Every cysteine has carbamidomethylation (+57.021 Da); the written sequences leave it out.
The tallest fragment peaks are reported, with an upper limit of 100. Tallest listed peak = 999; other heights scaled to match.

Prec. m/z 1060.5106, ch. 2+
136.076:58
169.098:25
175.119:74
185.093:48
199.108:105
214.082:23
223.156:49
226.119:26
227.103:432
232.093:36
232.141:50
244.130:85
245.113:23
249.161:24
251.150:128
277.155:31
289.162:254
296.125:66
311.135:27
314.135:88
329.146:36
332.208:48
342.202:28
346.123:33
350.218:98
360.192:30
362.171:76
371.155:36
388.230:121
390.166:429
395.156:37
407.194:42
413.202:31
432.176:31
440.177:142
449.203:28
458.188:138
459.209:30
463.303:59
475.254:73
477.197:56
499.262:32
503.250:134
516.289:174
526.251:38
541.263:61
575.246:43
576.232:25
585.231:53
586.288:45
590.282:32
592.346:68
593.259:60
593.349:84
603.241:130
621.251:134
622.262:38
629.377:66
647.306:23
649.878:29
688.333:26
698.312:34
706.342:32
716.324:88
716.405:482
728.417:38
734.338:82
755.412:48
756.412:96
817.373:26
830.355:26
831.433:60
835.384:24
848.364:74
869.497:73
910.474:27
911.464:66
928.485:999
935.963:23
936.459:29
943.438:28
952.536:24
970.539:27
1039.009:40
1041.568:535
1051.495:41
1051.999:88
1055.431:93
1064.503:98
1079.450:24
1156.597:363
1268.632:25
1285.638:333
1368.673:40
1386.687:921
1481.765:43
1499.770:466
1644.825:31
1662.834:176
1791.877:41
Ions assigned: 175.119 (y1) | 232.141 (y2) | 289.162 (y3) | 388.230 (y4) | 516.289 (y5) | 629.377 (y6) | 716.405 (y7) | 831.433 (y8) | 928.485 (y9) | 1041.568 (y10) | 1156.597 (y11) | 1285.638 (y12) | 1386.687 (y13) | 1499.770 (y14) | 1662.834 (y15) | 1791.877 (y16) | 232.093 (b3) | 329.146 (b4) | 458.188 (b5) | 621.251 (b6) | 734.338 (b7) | 835.384 (b8) | 1079.450 (b10) | 499.262 (y5-17) | 910.474 (y9-18) | 911.464 (y9-17) | 1368.673 (y13-18) | 1481.765 (y14-18) | 1644.825 (y15-18) | 935.963 (y17-18(2+)) | 936.459 (y17-17(2+)) | 214.082 (b3-18) | 311.135 (b4-18) | 440.177 (b5-18) | 603.241 (b6-18) | 716.324 (b7-18) | 817.373 (b8-18) | 593.259 (a6) | 706.342 (a7) | 1051.999 (p-17(2+)) | 185.093 (internal SP) | 199.108 (internal PE-28) | 227.103 (internal PE) | 249.161 (internal YL-28) | 277.155 (internal YL) | 296.125 (internal SPE-18) | 314.135 (internal SPE) | 346.123 (internal TED) | 371.155 (internal GSPE) | 390.166 (internal PEY) | 413.202 (internal LPDS) | 459.209 (internal LTED) | 477.197 (internal SPEY) | 503.250 (internal PEYL) | 541.263 (internal PDSIQ) | 136.076 (Y immonium)
Likeliest peptide: SGSPEYLTEDLPDSIQVGGR
Confidence: 99%
Close rivals: none
Modifications: none
Chemical formula: C90H142N24O35
Matched intensity: 79%
Bonds covered: 17 of 19
Taxon: Homo sapiens
Residues whose order the peaks leave open: S1-S3

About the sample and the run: Species sampled: Homo sapiens. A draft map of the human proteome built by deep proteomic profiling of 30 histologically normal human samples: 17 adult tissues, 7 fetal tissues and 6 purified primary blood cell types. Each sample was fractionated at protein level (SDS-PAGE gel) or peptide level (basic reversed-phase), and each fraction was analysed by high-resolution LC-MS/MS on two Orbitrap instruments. Precursor fragmentation: HCD.